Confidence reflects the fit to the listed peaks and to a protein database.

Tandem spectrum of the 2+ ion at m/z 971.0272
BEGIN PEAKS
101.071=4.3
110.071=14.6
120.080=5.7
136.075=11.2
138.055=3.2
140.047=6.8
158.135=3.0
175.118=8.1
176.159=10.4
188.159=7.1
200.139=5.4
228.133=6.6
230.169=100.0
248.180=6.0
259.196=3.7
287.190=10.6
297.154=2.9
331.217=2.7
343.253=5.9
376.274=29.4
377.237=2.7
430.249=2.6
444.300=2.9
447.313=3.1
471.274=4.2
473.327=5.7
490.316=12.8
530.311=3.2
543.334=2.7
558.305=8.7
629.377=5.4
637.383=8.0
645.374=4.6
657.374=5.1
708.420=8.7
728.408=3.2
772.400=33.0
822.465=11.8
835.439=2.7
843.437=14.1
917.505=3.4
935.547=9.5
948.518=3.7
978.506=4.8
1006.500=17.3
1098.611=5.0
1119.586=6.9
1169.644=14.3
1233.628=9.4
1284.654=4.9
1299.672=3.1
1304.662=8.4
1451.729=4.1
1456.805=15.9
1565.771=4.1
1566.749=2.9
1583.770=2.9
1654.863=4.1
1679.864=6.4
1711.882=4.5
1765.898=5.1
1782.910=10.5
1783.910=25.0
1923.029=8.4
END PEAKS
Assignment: (tmt)-GPSSVDAYINAFNK(tmt)
Conf.: firm
Could also be: n/a
Theoretical neutral mass: 1940.0409 Da | Mass error: -0.6 ppm | Share of listed intensity explained: 65% | Protein: Phosphoinositide phospholipase C (NEMVEDRAFT_v1g114299, A7SDH9) | Organism: Nematostella vectensis | Measured neutral mass: 1940.040 Da | Order not fixed by the main ion series: P2-S3
Fragment annotation:
BEGIN PEAKS
101.071=4.3 "unassigned"
110.071=14.6 "unassigned"
120.080=5.7 "F immonium"
136.075=11.2 "Y immonium"
138.055=3.2 "unassigned"
140.047=6.8 "unassigned"
158.135=3.0 "unassigned"
175.118=8.1 "unassigned"
176.159=10.4 "unassigned"
188.159=7.1 "unassigned"
200.139=5.4 "IN-CO internal"
228.133=6.6 "IN internal"
230.169=100.0 "whole tag"
248.180=6.0 "unassigned"
259.196=3.7 "a1+"
287.190=10.6 "b1+"
297.154=2.9 "unassigned"
331.217=2.7 "unassigned"
343.253=5.9 "unassigned"
376.274=29.4 "y1+"
377.237=2.7 "unassigned"
430.249=2.6 "unassigned"
444.300=2.9 "unassigned"
447.313=3.1 "unassigned"
471.274=4.2 "b3+"
473.327=5.7 "unassigned"
490.316=12.8 "y2+"
530.311=3.2 "a4+"
543.334=2.7 "unassigned"
558.305=8.7 "b4+"
629.377=5.4 "a5+"
637.383=8.0 "y3+"
645.374=4.6 "unassigned"
657.374=5.1 "b5+"
708.420=8.7 "y4+"
728.408=3.2 "unassigned"
772.400=33.0 "b6+"
822.465=11.8 "y5+"
835.439=2.7 "unassigned"
843.437=14.1 "b7+"
917.505=3.4 "unassigned"
935.547=9.5 "y6+"
948.518=3.7 "unassigned"
978.506=4.8 "a8+"
1006.500=17.3 "b8+"
1098.611=5.0 "y7+"
1119.586=6.9 "b9+"
1169.644=14.3 "y8+"
1233.628=9.4 "b10+"
1284.654=4.9 "unassigned"
1299.672=3.1 "unassigned"
1304.662=8.4 "b11+"
1451.729=4.1 "b12+"
1456.805=15.9 "unassigned"
1565.771=4.1 "b13+"
1566.749=2.9 "unassigned"
1583.770=2.9 "unassigned"
1654.863=4.1 "y13+"
1679.864=6.4 "unassigned"
1711.882=4.5 "unassigned"
1765.898=5.1 "unassigned"
1782.910=10.5 "unassigned"
1783.910=25.0 "unassigned"
1923.029=8.4 "unassigned"
END PEAKS

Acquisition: The sample derives from Nematostella vectensis. Proteolysis was carried out with trypsin. The spectra were recorded on Q Exactive.